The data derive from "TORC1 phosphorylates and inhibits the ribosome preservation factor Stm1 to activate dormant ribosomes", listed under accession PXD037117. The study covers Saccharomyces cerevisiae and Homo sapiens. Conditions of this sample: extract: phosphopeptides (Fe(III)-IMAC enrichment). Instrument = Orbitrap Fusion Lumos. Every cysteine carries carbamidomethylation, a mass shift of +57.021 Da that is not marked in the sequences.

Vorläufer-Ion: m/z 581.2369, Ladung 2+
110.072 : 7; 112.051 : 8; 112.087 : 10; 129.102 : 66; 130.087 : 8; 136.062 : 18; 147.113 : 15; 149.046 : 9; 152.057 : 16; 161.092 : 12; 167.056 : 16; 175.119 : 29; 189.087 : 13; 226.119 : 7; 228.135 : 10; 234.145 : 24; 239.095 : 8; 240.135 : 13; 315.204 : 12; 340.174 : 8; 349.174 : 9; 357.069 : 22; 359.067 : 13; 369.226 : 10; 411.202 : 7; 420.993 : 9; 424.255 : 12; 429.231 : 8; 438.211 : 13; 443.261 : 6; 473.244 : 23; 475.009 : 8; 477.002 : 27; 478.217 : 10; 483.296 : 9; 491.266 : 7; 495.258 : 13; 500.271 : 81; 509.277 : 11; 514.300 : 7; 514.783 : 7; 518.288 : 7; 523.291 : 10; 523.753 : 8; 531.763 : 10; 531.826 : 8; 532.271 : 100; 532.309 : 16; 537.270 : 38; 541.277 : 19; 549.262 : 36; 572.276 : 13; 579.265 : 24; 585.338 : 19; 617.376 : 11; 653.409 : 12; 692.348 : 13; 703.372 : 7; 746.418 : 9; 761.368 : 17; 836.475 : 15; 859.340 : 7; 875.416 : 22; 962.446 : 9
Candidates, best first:
* TSNS(ph)LTEDSK (confidence 99%)
PTMs: phosphorylation on S4 | Molecular formula: C42H73N12O24P | Calculated mass: 1160.4598 Da | Precursor mass error: -0.5 ppm | Explained intensity: 25% | Bond coverage: 8 of 9 | Neutral mass: 1160.459 Da
Ions assigned: [(129.102, "y1-H2O+"), (130.087, "y1-NH3+"), (147.113, "y1+"), (161.092, "a2+"), (189.087, "b2+"), (234.145, "y2+"), (349.174, "y3+"), (438.211, "y8-H3PO4++"), (478.217, "y4+"), (579.265, "y5+"), (692.348, "y6+"), (761.368, "y7-H3PO4+"), (859.340, "y7+"), (875.416, "y8-H3PO4+"), (962.446, "y9-H3PO4+")]